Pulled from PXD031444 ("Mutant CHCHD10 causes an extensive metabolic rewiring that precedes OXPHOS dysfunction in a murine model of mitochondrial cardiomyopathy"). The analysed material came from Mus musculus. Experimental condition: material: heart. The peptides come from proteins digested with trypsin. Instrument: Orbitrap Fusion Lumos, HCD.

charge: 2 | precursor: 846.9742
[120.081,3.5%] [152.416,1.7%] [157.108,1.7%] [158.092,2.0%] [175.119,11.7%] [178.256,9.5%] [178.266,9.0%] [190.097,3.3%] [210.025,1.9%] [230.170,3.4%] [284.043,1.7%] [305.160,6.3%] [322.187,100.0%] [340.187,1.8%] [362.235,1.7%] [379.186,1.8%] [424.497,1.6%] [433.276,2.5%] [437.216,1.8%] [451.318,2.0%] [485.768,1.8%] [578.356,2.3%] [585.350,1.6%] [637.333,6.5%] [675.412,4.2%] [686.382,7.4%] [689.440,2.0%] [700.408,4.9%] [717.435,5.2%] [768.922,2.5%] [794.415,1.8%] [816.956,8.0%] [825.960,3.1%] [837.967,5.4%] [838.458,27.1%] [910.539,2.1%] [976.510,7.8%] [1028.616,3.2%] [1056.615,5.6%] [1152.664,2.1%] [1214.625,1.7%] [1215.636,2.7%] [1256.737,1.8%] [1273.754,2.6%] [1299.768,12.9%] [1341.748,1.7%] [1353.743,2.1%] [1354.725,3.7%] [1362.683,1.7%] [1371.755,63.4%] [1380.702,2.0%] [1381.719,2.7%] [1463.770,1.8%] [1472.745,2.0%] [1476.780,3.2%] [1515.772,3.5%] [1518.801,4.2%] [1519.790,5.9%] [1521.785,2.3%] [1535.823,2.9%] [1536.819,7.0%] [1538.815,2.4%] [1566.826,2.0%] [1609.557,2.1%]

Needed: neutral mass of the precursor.
Result 1691.934 Da; calc: (m/z − 1.00728) × 2.

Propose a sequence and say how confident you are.
- [TMTpro]-GAAGRPLELSDFR, probability 0.99

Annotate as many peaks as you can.
175.119 y1 | 322.187 y2 | 437.216 y3 | 637.333 y5 | 976.510 y8 | 362.235 b1 | 433.276 b2 | 717.435 b5 | 1056.615 b8 | 585.350 b9^2 | 1256.737 b10 | 1371.755 b11 | 686.382 b11^2 | 1518.801 b12 | 157.108 y1-H2O | 158.092 y1-NH3 | 305.160 y2-NH3 | 700.408 b5-NH3 | 910.539 b7-NH3 | 1152.664 b9-NH3 | 1353.743 b11-H2O | 1354.725 b11-NH3 | 689.440 a5 | 1028.616 a8 | 837.967 prec-H2O^2 | 838.458 prec-NH3^2 | 340.187 int(PLE) | 120.081 imm. F